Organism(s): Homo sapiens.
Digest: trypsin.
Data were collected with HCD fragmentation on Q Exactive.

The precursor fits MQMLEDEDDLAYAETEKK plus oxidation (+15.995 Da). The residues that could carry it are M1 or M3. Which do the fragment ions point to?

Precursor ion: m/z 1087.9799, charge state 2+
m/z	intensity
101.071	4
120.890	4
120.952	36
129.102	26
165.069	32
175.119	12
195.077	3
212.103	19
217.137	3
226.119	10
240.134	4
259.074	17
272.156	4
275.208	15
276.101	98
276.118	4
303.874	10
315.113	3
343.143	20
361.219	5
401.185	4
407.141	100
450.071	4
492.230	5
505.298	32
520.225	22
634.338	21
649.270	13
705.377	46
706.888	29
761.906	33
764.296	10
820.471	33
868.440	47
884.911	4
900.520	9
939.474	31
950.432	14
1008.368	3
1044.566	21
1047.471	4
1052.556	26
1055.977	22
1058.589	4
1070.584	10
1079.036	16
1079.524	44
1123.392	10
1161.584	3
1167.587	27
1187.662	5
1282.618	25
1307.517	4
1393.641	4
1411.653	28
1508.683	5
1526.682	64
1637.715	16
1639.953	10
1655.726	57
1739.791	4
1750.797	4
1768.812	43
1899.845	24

The ion evidence from b2 at 276.101, y16^2 at 950.432 and y16 at 1899.845 matches a modified M1 and not a modification on M3. The site is M1, and the peptide is written M[Oxidation]QMLEDEDDLAYAETEKK.

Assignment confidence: near certain, 99%
Matched peaks:
101.071  immonium Q
129.102  y1-H2O
212.103  b2-CH4SO
259.074  b2-NH3
275.208  y2
276.101  b2
343.143  b3-CH4SO
407.141  b3
492.230  a4
505.298  y4
520.225  b4
634.338  y5
649.270  b5
705.377  y6
764.296  b6
868.440  y7
884.911  y15^2
939.474  y8
950.432  y16^2
1008.368  b8
1052.556  y9
1055.977  p-CH4SO^2
1123.392  b9
1167.587  y10
1282.618  y11
1307.517  b11
1393.641  y12-H2O
1411.653  y12
1508.683  y13-H2O
1526.682  y13
1637.715  y14-H2O
1655.726  y14
1750.797  y15-H2O
1768.812  y15
1899.845  y16